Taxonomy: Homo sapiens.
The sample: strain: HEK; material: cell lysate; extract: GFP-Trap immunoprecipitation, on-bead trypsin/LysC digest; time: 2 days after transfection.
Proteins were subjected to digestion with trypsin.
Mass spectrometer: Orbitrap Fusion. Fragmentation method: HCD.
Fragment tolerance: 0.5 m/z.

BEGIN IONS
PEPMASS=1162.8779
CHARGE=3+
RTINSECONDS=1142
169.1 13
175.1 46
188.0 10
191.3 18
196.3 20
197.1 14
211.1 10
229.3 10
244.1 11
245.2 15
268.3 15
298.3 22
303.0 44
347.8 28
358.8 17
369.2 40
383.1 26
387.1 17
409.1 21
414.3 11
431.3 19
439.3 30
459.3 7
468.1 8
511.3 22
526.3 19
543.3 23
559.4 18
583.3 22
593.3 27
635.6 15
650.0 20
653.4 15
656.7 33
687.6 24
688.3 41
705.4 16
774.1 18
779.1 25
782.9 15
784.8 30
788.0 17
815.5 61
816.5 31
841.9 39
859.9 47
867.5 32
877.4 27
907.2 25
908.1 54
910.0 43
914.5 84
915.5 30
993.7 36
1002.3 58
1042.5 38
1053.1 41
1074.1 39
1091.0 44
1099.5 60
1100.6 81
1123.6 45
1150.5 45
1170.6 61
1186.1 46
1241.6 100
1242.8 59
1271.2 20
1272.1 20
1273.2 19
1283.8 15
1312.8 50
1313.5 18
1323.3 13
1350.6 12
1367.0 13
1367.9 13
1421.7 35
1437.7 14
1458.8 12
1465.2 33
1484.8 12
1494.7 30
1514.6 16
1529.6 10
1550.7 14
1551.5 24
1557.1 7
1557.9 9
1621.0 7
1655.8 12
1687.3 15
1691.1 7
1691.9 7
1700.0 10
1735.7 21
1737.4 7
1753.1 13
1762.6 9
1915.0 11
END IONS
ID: GGAGGSPGSSSGSGSSREDSAPVATAAAAGQVQQQQQR (prob. 90%)
Modifications: none; Calculated mass: 3485.6116 Da; Precursor error: +0.1 ppm; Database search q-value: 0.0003; Source protein: Protein phosphatase 1 regulatory subunit 14C (PPP1R14C, Q8TAE6); Measured neutral mass: 3485.612 Da; Residues the ladder does not order: A3-S6, P7-S13, G14-A21, P22-A24, T25-A26
Identified fragments: 175.1 y1, 303.0 y2, 431.3 y3, 559.4 y4, 815.5 y6, 914.5 y7, 1042.5 y8, 1099.5 y9, 1170.6 y10, 1241.6 y11, 1312.8 y12, 1484.8 y14, 1271.2 y25^2, 1550.7 y32^2, 1687.3 y36^2, 387.1 b6, 1735.7 b21, 1002.3 b24^2, 1123.6 b27^2, 414.3 y3-17, 369.2 b6-18, 908.1 b22-18^2, 816.5 y6 13C, 915.5 y7 13C